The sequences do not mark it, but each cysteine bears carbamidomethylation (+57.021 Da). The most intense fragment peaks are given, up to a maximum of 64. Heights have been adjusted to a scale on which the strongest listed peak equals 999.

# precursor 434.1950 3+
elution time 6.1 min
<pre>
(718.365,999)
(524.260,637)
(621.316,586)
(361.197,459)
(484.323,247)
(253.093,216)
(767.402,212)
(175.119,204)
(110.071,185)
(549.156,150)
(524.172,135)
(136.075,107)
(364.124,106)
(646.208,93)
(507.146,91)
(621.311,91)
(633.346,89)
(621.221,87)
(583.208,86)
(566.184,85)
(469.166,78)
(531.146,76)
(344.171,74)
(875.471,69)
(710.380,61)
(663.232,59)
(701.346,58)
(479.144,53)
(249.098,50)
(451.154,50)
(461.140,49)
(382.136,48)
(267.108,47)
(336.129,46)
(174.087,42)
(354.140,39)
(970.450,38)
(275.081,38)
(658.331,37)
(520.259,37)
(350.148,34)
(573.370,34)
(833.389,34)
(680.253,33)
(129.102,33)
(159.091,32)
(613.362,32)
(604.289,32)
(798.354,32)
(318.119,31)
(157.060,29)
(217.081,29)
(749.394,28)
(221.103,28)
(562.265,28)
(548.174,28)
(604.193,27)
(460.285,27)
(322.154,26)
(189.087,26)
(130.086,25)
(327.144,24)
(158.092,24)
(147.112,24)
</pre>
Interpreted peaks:
imm. H	110.07
imm. Y	136.08
y1-NH3	158.09
imm. W	159.09
a2	174.09
y1	175.12
internal SE-CO	189.09
internal SE	217.08
internal EH-H2O	249.10
internal HD	253.09
internal EH	267.11
internal YW-CO	322.15
internal SEH-H2O	336.13
y2-NH3	344.17
internal YW	350.15
internal SEH	354.14
y2	361.20
internal EHD-H2O	364.12
internal EHD	382.14
b4-NH3	451.15
internal SEHD	469.17
y3	524.26
b5-NH3	566.18
b5	583.21
y4-NH3	604.29
y4	621.32
b6-NH3	663.23
y5	718.37
y6	833.39
y7	970.45
Best candidate: NSEHDPPYWR (confidence 0.99)
Modified residues: none | Molecular formula: C58H77N17O18 | Error: -0.1 ppm | Bonds covered: 7 of 9 | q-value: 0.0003 | Precursor neutral mass: 1299.563 Da

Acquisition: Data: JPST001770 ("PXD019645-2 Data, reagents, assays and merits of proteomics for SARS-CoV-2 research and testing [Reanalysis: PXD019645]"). Proteins were cut into peptides with trypsin. These spectra were measured on Orbitrap Fusion Lumos.